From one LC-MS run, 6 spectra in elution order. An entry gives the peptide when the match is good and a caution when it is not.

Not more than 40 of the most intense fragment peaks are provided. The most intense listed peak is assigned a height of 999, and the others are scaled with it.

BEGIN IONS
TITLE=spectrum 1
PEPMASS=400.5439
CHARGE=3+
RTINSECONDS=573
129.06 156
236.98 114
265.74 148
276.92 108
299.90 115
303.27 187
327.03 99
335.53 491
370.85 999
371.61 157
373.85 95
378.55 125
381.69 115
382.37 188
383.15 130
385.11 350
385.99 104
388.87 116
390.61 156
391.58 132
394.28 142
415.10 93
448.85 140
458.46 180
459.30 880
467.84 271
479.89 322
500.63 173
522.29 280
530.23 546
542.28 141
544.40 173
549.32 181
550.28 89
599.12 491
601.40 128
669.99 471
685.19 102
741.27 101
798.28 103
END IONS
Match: SAENGAPIDAVR
Estimated probability: 0.40
Lower-ranked matches: something else (0.60)
Assignments: y6^2 (335.53); y7 (741.27); y8 (798.28); b5 (459.30); b6 (530.23); b6^2 (265.74); b8^2 (370.85); b4-NH3 (385.11); b4-NH3+i (385.99)

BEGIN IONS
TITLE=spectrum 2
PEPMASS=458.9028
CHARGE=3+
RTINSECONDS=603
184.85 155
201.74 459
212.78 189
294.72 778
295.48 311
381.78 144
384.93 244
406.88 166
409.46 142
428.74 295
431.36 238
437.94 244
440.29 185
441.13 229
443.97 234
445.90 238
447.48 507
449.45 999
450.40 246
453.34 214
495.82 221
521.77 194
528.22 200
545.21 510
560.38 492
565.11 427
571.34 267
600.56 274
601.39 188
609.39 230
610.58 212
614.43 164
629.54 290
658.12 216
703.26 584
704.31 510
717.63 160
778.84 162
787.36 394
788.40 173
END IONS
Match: VREC[Carbamidomethyl]LEADRAR
Estimated probability: 0.99
Lower-ranked matches: none close
Assignments: y3^2 (201.74); y5^2 (294.72); y8^2 (495.82); y9^2 (560.38); b4 (545.21); b5 (658.12); b6 (787.36); b9^2 (565.11); b10^2 (600.56); b4-NH3 (528.22); b6+i (788.40)

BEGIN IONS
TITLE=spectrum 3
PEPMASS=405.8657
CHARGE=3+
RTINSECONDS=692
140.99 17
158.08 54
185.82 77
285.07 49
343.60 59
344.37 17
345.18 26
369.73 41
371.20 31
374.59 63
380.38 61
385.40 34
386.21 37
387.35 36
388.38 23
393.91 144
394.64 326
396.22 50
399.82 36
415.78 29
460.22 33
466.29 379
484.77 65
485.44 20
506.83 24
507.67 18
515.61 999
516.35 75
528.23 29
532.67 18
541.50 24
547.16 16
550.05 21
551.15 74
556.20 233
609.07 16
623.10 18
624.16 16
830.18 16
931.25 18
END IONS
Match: NAVTC[Carbamidomethyl]GSIEHK
Estimated probability: 0.90
Lower-ranked matches: none close
Assignments: y7^2 (415.78); y8^2 (466.29); y9^2 (515.61); y10^2 (551.15); b3 (285.07); b4 (386.21); y3-NH3 (396.22); y9-H2O^2 (506.83); b5-H2O (528.23); a2 (158.08)

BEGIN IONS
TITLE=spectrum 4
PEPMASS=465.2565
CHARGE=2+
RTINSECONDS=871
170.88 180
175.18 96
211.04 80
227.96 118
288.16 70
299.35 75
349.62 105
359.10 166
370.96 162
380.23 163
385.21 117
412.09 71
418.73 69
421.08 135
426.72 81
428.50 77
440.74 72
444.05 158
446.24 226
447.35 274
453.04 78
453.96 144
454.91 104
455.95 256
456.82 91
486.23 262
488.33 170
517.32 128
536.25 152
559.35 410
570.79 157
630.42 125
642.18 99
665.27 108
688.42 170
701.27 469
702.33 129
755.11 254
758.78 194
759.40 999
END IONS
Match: GLAEDVGIR
Estimated probability: 0.85
Lower-ranked matches: something else (0.15)
Assignments: y1 (175.18); y2 (288.16); y4 (444.05); y5 (559.35); y6 (688.42); y7 (759.40); y7^2 (380.23); b2 (170.88); b4 (370.96); b5 (486.23); b7 (642.18); b8 (755.11)

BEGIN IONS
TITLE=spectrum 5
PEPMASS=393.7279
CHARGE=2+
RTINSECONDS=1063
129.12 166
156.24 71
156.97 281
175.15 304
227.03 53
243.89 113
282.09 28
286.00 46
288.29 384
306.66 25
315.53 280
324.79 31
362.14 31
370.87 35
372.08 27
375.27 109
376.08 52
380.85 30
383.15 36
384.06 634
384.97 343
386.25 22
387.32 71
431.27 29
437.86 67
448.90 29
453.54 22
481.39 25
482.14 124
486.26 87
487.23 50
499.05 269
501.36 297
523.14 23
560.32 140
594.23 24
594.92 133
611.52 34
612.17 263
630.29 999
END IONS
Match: GVENVIR
Estimated probability: 0.85
Lower-ranked matches: something else (0.15)
Assignments: y1 (175.15); y2 (288.29); y3 (387.32); y4 (501.36); y5 (630.29); y5^2 (315.53); b2 (156.97); b3 (286.00); b5 (499.05); b6 (612.17); b4-NH3 (383.15); b5-NH3 (482.14); b6-H2O (594.23); a2 (129.12)

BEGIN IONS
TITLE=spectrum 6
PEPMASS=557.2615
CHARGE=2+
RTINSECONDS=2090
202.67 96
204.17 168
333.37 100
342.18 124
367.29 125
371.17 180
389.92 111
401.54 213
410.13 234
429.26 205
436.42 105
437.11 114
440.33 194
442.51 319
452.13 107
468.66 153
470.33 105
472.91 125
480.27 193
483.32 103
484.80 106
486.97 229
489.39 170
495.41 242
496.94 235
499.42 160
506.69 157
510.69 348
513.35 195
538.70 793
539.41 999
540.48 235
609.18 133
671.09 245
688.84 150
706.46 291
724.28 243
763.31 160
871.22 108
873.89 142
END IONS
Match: ELFDEFEGK
Estimated probability: 0.95
Lower-ranked matches: none close
Assignments: y2 (204.17); y3 (333.37); y4 (480.27); y5 (609.18); y6 (724.28); y7 (871.22); y7^2 (436.42); b6-H2O (763.31)

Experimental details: Proteolytic enzyme: trypsin. Setup: LTQ Orbitrap, CID. The fragment scans are low resolution (about ±0.5 m/z).